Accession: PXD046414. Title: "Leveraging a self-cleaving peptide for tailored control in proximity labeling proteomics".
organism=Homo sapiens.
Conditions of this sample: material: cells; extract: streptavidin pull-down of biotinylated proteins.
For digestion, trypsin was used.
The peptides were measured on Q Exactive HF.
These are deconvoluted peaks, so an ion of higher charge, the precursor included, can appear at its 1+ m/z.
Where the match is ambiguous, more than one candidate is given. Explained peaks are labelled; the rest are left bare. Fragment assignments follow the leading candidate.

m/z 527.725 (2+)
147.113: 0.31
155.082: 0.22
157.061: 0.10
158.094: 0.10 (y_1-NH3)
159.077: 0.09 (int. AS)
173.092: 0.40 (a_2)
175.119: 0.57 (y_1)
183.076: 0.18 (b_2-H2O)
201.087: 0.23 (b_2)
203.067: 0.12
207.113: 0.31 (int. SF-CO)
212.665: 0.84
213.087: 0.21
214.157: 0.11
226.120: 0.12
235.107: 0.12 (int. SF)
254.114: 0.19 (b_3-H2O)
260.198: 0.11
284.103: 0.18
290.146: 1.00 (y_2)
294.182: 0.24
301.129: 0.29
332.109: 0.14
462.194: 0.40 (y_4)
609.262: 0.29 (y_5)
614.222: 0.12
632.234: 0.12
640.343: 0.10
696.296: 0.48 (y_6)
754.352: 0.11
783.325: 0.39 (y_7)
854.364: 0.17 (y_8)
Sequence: EAASSFGDDR
How sure: 99%
Mods: none
Theoretical neutral mass: 1053.4363 Da
Matched intensity: 59%
Bonds covered: 7 of 9
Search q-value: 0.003
Taxon: Homo sapiens